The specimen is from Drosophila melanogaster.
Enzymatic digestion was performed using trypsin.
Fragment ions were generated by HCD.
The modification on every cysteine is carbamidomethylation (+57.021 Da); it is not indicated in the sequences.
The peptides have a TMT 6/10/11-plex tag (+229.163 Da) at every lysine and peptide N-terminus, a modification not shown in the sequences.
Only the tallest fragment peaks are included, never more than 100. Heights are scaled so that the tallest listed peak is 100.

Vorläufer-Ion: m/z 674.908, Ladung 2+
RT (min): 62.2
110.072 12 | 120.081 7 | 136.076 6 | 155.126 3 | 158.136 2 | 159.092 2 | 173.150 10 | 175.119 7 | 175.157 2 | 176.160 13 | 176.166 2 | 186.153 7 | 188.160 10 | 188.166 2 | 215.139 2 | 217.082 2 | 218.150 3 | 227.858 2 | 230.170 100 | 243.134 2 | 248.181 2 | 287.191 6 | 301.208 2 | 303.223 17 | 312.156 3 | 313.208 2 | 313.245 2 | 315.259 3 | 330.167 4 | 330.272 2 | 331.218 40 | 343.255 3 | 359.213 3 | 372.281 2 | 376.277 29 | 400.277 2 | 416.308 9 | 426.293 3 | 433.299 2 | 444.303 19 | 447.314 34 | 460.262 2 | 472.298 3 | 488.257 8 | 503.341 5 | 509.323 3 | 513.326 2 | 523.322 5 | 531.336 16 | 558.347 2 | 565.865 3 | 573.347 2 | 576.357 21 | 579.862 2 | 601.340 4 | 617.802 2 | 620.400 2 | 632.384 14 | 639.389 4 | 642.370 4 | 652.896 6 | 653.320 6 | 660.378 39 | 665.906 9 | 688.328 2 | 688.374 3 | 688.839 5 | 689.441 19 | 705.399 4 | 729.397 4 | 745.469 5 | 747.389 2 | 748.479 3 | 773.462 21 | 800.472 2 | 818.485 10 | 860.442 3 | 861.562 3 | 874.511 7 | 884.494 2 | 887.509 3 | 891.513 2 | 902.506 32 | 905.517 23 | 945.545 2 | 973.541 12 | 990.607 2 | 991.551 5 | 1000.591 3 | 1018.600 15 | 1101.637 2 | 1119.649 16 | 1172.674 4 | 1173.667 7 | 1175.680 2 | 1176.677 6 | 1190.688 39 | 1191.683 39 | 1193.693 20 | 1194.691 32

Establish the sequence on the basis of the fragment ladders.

The precursor has m/z 674.908 and charge 2+, which gives a neutral mass of 1347.801 Da.

Reading the y ions from the C-terminus, with water plus a proton (19.018) as the start:
y1 376.277: +357.259 = K(+229.16)
y2 447.314: +71.037 = A
y3 576.357: +129.043 = E
y4 689.441: +113.084 = L/I
y5 818.485: +129.044 = E
y6 905.517: +87.032 = S
y7 1018.600: +113.083 = L/I
Final y -> MH+: 330.21 = T with the terminal +229.16

b ions, from the N-terminus, starting at a proton (1.007):
b1 331.218: +330.211 = T with the terminal +229.16
b2 444.303: +113.085 = L/I
b3 531.336: +87.033 = S
b4 660.378: +129.042 = E
b5 773.462: +113.084 = L/I
b6 902.506: +129.044 = E
b7 973.541: +71.035 = A
Step from the final b ion to the whole peptide (MH+ - H2O): 357.26 = K(+229.16)

Assigned peptide TLSELEAK, theoretical mass 1347.802 Da. The mass differences alone cannot distinguish L from I.

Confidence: near certain
Matched peaks:
376.277: y1
447.314: y2
576.357: y3
689.441: y4
818.485: y5
905.517: y6
1018.600: y7
331.218: b1
444.303: b2
531.336: b3
660.378: b4
773.462: b5
902.506: b6
973.541: b7
558.347: y3-H2O
800.472: y5-H2O
887.509: y6-H2O
1000.591: y7-H2O
426.293: b2-H2O
513.326: b3-H2O
642.370: b4-H2O
884.494: b6-H2O
303.223: a1
416.308: a2
503.341: a3
632.384: a4
745.469: a5
874.511: a6
945.545: a7
665.906: prec-H2O++
215.139: EL-CO internal
217.082: SE internal
243.134: EL internal
312.156: LSE-H2O internal
330.167: LSE internal
230.170: cleaved tag